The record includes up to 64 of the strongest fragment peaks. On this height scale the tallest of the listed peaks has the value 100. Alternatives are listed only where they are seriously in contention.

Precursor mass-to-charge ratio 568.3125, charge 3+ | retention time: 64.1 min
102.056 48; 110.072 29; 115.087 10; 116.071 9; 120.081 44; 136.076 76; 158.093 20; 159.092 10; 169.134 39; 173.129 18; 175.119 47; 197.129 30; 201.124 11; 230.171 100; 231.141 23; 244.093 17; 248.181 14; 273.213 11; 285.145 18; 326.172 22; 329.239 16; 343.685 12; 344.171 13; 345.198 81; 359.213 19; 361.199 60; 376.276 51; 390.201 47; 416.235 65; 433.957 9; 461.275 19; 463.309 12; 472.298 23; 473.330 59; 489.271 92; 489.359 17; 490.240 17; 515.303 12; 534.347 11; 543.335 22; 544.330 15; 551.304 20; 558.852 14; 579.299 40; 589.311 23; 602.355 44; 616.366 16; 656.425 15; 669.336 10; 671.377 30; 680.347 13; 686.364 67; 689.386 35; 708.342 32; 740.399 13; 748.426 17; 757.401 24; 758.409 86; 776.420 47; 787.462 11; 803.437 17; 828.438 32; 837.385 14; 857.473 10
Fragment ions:
175.12,y1
361.20,y2
490.24,y3
589.31,y4
686.36,y5
343.69,y5 2+
757.40,y6
828.44,y7
390.20,b1
489.27,b2
602.36,b3
689.39,b4
776.42,b5
158.09,y1-NH3
344.17,y2-NH3
669.34,y5-NH3
671.38,b4-H2O
758.41,b5-H2O
857.47,b6-H2O
461.28,a2
748.43,a5
326.17,internal-PVE
102.06,imm. E
159.09,imm. W
230.17,intact tag
Top hit: (tmt)-C(cam)VLSSVAAPVEWR (99%)
PTMs: a TMT 6/10/11-plex tag on the N-terminus and carbamidomethylation on C1 | Monoisotopic mass: 1701.9075 Da | Error: +4.8 ppm | Explained intensity: 49% | Protein: Obscurin (Obscn, A2AAJ9) | Protein positions: 3638-3650 | Organism: Mus musculus | Precursor neutral mass: 1701.916 Da | Order not shown by the fragments: none

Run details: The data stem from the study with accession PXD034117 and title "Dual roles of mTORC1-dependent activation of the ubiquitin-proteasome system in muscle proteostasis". Sample: Mus musculus. Sample conditions: material: skeletal muscle. The enzyme used for digestion was trypsin. Acquired on Q Exactive HF.